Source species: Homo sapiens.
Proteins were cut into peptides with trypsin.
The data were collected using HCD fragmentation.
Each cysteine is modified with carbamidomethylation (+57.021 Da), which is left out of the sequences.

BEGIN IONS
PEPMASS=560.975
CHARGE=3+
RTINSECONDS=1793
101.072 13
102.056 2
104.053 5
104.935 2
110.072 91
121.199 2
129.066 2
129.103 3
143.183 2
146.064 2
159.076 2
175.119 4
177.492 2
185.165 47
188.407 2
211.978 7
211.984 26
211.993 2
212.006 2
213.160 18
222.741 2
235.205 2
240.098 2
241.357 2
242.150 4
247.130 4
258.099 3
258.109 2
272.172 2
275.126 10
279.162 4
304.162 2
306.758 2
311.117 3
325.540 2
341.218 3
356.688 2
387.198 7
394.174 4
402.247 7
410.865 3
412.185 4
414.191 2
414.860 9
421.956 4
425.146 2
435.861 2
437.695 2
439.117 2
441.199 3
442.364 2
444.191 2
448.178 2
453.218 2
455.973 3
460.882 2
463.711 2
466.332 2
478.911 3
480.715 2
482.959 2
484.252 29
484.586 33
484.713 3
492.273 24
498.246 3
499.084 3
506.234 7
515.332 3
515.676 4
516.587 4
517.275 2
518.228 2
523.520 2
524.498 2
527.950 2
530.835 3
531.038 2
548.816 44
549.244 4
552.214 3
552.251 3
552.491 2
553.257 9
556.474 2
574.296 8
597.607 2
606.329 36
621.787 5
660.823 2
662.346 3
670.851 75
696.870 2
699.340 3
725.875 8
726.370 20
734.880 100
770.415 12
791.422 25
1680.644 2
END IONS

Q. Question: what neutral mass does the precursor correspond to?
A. Mass (neutral) 1679.903 Da, computed as (m/z − 1.00728) × 3.

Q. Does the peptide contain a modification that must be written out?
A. No, none to report.

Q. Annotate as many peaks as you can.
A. 175.119 (y_1 +R) | 272.172 (y_2 +P) | 517.275 (y_5 +SSA) | 574.296 (y_6 +G) | 770.415 (y_8 +PV) | 492.273 (y_10^2 +GR) | 548.816 (y_11^2 +L) | 606.329 (y_12^2 +D) | 670.851 (y_13^2 +E) | 734.880 (y_14^2 +Q) | 791.422 (y_15^2 +L) | 527.950 (y_15^3) | 213.160 (b_2 +VL) | 341.218 (b_3 +Q) | 725.875 (y_14-H2O^2) | 726.370 (y_14-NH3^2) | 185.165 (a_2) | 159.076 (SA internal) | 240.098 (QE-H2O internal) | 242.150 (LQ internal) | 258.109 (QE internal) | 101.072 (imm Q) | 102.056 (imm E)

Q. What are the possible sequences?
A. VLQEDLGRPVGSSAPR
Confidence in the match: 99%